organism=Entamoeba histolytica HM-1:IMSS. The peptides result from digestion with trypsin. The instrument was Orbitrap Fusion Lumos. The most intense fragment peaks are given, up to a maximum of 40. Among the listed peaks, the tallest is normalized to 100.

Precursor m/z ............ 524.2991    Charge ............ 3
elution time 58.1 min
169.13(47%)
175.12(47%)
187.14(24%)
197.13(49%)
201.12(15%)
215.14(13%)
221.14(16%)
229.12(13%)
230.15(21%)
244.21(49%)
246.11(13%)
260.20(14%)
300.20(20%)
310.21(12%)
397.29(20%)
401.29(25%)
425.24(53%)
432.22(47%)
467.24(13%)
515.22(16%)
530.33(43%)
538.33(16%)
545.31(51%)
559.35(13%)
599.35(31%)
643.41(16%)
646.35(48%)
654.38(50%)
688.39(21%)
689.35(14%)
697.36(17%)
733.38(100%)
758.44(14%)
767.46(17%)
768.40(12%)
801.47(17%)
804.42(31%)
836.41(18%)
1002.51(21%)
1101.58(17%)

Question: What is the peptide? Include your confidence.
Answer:
- TKPVIDLASTIQER	99%

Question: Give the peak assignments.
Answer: {"733.38": "y6", "425.24": "internal PVID", "545.31": "y4", "654.38": "b6", "646.35": "y5", "175.12": "y1", "432.22": "y3", "804.42": "y7", "230.15": "b2", "767.46": "b7", "538.33": "internal PVIDL", "310.21": "internal PVI"}
Probably co-isolated: TQNKVDEDLELLR (3+), giving y3 401.29, y4 530.33, y5 643.41, y6 758.44, y8 1002.51, y9 1101.58